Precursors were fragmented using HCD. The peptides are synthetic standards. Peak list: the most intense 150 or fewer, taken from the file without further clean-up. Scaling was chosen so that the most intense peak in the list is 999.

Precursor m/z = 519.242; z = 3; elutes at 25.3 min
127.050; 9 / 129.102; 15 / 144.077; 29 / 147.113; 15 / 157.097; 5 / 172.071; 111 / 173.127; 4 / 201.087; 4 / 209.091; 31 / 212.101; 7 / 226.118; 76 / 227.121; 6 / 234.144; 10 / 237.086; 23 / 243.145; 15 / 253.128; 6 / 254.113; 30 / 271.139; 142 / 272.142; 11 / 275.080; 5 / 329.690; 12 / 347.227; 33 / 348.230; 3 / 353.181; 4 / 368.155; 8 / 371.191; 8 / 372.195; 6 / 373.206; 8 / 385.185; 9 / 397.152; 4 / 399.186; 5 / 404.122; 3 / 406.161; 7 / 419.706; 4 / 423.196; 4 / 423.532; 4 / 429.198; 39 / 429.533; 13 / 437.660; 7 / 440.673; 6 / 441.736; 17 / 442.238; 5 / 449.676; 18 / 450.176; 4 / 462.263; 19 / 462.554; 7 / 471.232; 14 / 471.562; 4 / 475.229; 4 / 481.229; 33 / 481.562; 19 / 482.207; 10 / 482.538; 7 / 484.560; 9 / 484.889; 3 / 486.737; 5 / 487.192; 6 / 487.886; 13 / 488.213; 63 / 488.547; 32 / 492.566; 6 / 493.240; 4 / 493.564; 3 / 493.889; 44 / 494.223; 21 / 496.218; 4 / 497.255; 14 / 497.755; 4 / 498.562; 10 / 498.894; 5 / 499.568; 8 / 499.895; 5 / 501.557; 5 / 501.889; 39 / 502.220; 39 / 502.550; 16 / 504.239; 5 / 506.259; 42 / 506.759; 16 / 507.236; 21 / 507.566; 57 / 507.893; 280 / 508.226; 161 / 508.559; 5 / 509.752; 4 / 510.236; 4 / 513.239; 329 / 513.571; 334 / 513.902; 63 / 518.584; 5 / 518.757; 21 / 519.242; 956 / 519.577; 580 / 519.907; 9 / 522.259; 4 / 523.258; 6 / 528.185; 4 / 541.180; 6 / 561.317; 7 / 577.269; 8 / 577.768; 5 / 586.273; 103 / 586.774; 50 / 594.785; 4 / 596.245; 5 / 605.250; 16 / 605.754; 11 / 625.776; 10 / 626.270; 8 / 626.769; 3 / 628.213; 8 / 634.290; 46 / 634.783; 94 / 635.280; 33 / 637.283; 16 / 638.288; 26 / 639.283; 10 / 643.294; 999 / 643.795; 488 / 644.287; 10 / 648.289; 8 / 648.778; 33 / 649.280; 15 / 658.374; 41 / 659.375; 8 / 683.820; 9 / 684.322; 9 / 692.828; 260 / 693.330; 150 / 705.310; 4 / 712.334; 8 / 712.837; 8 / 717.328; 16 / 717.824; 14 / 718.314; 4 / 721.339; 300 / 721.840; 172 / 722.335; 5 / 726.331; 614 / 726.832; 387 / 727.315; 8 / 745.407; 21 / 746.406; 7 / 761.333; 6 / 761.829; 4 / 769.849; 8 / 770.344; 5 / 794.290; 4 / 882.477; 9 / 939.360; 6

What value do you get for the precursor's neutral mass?
With 1.00728 as the proton mass, (m/z − 1.00728) × 3 = 1554.704 Da.

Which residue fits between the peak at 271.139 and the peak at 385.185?
The gap is 114.046, which matches asparagine (N), residue mass 114.043.

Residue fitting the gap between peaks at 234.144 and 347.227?
With a residue mass of 113.084, leucine or isoleucine (L/I) matches the gap of 113.083.

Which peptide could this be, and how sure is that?
NGVNC(cam)EHSPVDLSK
P(correct): 99%
Other candidates: none

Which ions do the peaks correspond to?
y1-H2O 129.102; a2 144.077; y1 147.113; internal GV 157.097; b2 172.071; y2 234.144; a3 243.145; b3-H2O 253.128; b3-NH3 254.113; b3 271.139; b3 M+1 272.142; internal NC(cam) 275.080; y6++ 329.690; y3 347.227; y3 M+1 348.230; b4-NH3 368.155; y7++ 373.206; b4 385.185; b7-H2O++ 397.152; internal SPVD 399.186; internal NC(cam)E 404.122; b7++ 406.161; y11+++ 429.198; y11+++ M+1 429.533; b8-H2O++ 440.673; y8++ 441.736; y8++ M+1 442.238; b8++ 449.676; b8++ M+1 450.176; y13+++ 481.229; y13+++ M+1 481.562; y9-H2O++ 497.255; y9-H2O++ M+1 497.755; y9++ 506.259; y9++ M+1 506.759; p-H2O+++ 513.239; p-H2O+++ M+1 513.571; p-H2O+++ M+2 513.902; p+++ 519.242; p+++ M+1 519.577; p+++ M+2 519.907; b5-NH3 528.185; internal NC(cam)EH 541.180; y5 561.317; y10-H2O++ 577.269; y10-H2O++ M+1 577.768; y10++ 586.273; y10++ M+1 586.774; b11-H2O++ 596.245; b11++ 605.250; b11++ M+1 605.754; y11-H2O++ 634.290; y11-NH3++ 634.783; y11-NH3++ M+1 635.280; y11++ 643.294; y11++ M+1 643.795; y6 658.374; y6 M+1 659.375; y12-H2O++ 683.820; y12-NH3++ 684.322; y12++ 692.828; y12++ M+1 693.330; b13++ 705.310; y13-H2O++ 712.334; y13-H2O++ M+1 712.837; y13++ 721.339; y13++ M+1 721.840; y7 745.407; y7 M+1 746.406; b7-NH3 794.290